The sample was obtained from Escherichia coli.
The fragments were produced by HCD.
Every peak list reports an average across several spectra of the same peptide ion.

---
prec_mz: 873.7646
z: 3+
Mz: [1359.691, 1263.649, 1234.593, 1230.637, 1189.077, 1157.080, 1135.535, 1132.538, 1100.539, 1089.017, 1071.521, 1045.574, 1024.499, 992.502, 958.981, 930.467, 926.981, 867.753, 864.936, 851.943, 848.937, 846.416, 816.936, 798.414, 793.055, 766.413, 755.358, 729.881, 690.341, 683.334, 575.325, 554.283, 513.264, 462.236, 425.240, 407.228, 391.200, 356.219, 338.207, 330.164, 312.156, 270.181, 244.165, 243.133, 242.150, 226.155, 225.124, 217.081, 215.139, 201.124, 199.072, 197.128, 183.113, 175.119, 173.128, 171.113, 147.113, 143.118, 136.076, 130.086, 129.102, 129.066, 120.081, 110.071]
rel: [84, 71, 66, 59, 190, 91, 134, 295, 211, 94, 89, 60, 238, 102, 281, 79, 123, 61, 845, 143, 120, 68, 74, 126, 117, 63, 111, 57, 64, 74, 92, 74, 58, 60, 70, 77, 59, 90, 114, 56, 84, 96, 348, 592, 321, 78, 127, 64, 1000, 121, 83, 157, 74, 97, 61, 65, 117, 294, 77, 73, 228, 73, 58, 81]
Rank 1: EILSEMGYTHVENAGGLKDIAM[+15.9949]PK - 99%
Molecular formula: C113H183N29O38S2 | Calculated mass: 2618.2720 Da | Cleavages seen: 17 of 23 | From protein: Thiosulfate sulfurtransferase PspE (pspE, P23857) | Protein positions: 78-101
Peak identities: imm. H 110.071, int. AG 129.066, y1-H2O 129.102, y1-NH3 130.086, imm. Y 136.076, int. GL-CO 143.118, y1 147.113, int. GL 171.113, int. LS-CO 173.128, int. LS-H2O 183.113, int. SE-H2O 199.072, int. LS 201.124, a2 215.139, int. SE 217.081, b2-H2O 225.124, y2-H2O 226.155, b2 243.133, y2 244.165, int. LSE-H2O 312.156, int. LSE 330.164, b3-H2O 338.207, b3 356.219, y3 391.200, b4-H2O 425.240, y4 462.236, b5-H2O 554.283, y5 575.325, y6 690.341, y14 2+ 729.881, y21 3+ 755.358, y15-CH4SO 2+ 766.413, y22 3+ 793.055, y15 2+ 798.414, y16-CH4SO 2+ 816.936, y16 2+ 848.937, prec-H2O 3+ 867.753, y18-CH4SO 2+ 926.981, y17 2+ 930.467, y18 2+ 958.981, y10 1045.574, y20 2+ 1089.017, y21-CH4SO 2+ 1100.539, y21 2+ 1132.538, y22-CH4SO 2+ 1157.080, y22 2+ 1189.077, y12 1230.637, y13 1359.691